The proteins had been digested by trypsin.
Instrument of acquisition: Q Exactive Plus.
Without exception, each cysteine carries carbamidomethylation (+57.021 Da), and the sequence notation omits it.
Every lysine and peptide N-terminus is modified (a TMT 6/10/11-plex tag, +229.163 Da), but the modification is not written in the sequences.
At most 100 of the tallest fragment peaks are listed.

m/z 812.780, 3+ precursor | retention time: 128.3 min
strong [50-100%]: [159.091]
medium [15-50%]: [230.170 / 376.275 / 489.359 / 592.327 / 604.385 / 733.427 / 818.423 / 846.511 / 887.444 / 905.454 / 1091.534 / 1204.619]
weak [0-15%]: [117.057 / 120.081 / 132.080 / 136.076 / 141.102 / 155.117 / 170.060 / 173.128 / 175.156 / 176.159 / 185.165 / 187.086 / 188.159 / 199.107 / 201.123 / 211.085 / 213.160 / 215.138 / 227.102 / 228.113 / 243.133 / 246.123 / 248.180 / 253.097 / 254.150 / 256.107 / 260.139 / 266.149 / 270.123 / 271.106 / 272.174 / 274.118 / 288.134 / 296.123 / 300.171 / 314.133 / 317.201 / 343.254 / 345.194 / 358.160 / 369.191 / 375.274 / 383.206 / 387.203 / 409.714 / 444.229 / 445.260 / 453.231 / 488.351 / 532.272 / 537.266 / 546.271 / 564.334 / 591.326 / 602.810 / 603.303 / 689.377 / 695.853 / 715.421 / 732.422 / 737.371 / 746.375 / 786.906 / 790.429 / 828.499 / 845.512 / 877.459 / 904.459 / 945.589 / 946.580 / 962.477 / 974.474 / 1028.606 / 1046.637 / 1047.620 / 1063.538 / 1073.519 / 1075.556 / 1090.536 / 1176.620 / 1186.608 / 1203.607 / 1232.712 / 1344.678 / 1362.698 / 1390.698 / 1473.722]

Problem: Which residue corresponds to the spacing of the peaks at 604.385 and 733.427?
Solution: The gap comes to 129.042. The residue that fits is glutamate (E), residue mass 129.043.

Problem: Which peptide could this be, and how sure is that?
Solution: SQFPESWLWTVIEDLK (confident)

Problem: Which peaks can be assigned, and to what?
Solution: immonium F 120.081; immonium W 159.091; internal TV-CO 173.128; internal VI-CO 185.165; internal PE-CO 199.107; internal TV 201.123; internal VI 213.160; internal IE-CO 215.138; internal PE 227.102; cleaved tag 230.170; internal IE 243.133; internal SW-CO 246.123; internal SW-H2O 256.107; internal WT-CO 260.139; internal WT-H2O 270.123; internal WL-CO 272.174; internal SW 274.118; internal WT 288.134; internal PES-H2O 296.123; internal WL 300.171; internal PES 314.133; b1 317.201; internal IED 358.160; internal SWL-H2O 369.191; y1 376.275; internal SWL 387.203; b2 445.260; y2 489.359; a3 564.334; b3 592.327; y3 604.385; b4 689.377; y4-H2O 715.421; y4 733.427; a5 790.429; b5 818.423; y5-H2O 828.499; y5 846.511; a6 877.459; b6-H2O 887.444; b6 905.454; y6 945.589; y7 1046.637; a7 1063.538; b7-H2O 1073.519; b7 1091.534; a8 1176.620; b8-H2O 1186.608; b8 1204.619; y8 1232.712; a9 1362.698; b9 1390.698; b10-H2O 1473.722

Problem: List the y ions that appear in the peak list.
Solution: y1, y2, y3, y4, y5, y6, y7 and y8.

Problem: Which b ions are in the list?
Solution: b1, b2, b3, b4, b5, b6, b7, b8 and b9.